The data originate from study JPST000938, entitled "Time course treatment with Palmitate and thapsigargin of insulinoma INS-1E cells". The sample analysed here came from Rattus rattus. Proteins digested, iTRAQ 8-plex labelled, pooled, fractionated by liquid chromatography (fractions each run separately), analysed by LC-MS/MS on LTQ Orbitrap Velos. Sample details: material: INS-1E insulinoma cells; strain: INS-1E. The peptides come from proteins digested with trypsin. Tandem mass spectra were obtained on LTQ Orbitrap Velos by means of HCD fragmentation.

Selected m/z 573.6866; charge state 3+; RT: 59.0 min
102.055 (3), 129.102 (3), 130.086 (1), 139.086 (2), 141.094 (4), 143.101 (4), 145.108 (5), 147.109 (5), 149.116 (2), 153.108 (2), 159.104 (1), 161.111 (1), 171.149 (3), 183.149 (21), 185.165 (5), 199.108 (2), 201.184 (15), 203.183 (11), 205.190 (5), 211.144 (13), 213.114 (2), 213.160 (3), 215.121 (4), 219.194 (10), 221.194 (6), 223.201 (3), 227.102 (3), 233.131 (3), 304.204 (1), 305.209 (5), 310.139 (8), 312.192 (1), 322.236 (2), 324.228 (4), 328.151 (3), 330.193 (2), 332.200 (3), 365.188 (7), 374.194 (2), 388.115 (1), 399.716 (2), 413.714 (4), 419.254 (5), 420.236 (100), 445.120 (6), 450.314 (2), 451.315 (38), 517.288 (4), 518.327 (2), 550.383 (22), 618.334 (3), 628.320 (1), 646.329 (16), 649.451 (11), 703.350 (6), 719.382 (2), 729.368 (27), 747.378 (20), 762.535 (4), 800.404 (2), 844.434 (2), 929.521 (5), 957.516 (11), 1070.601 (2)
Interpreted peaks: 420.236 [b1], 451.315 [y1], 729.368 [b4-18], 550.383 [y2], 183.149 [int PI-28], 747.378 [b4], 646.329 [b3], 211.144 [int PI], 957.516 [b6], 649.451 [y3], 310.139 [int PET-18], 185.165 [int IV-28], 305.209 [whole tag], 929.521 [a6], 762.535 [y4], 517.288 [b2], 324.228 [int PII], 227.102 [int PE], 328.151 [int PET], 213.160 [int IV], 618.334 [a3], 102.055 [immonium E], 199.108 [int TP], 719.382 [a4], 1070.601 [b7], 844.434 [b5], 628.320 [b3-18], 312.192 [int TPI]
Leading candidate: (itraq8)-DPETPIIVVK(itraq8)
Confidence: 0.99
PTMs: an iTRAQ 8-plex tag on the N-terminus and an iTRAQ 8-plex tag on K10
Intensity explained: 71%
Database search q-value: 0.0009
Precursor neutral mass: 1718.038 Da
Order not fixed by the main ion series: none